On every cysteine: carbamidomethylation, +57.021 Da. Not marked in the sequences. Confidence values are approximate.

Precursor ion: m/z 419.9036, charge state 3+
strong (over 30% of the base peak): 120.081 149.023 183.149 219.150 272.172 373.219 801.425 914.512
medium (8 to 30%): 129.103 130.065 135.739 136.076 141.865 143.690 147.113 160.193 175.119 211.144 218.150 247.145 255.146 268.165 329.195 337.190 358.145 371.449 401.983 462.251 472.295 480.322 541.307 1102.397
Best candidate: FVPLGSANVTPR
Confidence: 99%
Elemental formula: C57H92N16O16
Theoretical neutral mass: 1256.6877 Da
Mass error: +1.0 ppm
Matched intensity: 66%
Bonds covered: 7 of 11
Precursor neutral mass: 1256.689 Da
Order not shown by the fragments: F1-V2, G5-N8
Fragment annotation:
F immonium 120.08
y1 175.12
int. PL-CO 183.15
int. PL 211.14
a2 219.15
b2 247.15
y2-NH3 255.15
int. PLG 268.17
y2 272.17
y3 373.22
y4 472.30
y8 801.43
y9 914.51

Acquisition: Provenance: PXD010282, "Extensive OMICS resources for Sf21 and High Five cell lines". Organisms in this study: Spodoptera frugiperda and Trichoplusia ni. Sample conditions: strain: High Five; material: cells; extract: tryptic peptides, high pH reversed-phase prefractionated; method: MaxQuant Andromeda peak list, HCD FTMS. The protein sample was treated with trypsin for digestion. Processing: isotope clusters collapsed and converted to charge 1; other peaks left as measured.